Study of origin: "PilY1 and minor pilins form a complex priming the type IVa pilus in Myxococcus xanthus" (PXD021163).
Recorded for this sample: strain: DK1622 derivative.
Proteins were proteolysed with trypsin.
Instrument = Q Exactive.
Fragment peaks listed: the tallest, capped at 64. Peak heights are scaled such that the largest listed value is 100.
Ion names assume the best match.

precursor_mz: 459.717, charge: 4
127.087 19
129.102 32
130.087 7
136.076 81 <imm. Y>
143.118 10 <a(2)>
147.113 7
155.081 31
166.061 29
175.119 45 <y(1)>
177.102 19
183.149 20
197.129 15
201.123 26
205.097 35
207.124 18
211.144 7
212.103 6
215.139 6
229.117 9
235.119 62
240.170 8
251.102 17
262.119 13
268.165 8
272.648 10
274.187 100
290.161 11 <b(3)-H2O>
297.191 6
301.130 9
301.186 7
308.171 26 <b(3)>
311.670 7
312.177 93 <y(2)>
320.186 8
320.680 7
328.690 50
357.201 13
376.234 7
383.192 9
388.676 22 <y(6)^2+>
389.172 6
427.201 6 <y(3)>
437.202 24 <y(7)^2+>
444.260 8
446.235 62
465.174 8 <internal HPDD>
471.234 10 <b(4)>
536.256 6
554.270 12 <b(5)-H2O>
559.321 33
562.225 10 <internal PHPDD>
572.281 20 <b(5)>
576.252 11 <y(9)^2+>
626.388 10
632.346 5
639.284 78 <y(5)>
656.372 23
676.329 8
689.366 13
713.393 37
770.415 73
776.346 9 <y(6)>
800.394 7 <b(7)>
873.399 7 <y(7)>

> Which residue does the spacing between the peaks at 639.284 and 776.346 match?
Here the gap is 137.062, a match for histidine (H) with its residue mass of 137.059.

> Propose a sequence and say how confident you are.
GLHYTLDYPHPDDHR (near certain)
Likely interfering peptide: FGGPIGDVR (2+, m/z 459.25): b(2) 205.097, b(3) 262.119, y(2) 274.187, y(4) 446.235, y(5) 559.321, y(6) 656.372, y(7) 713.393, y(8) 770.415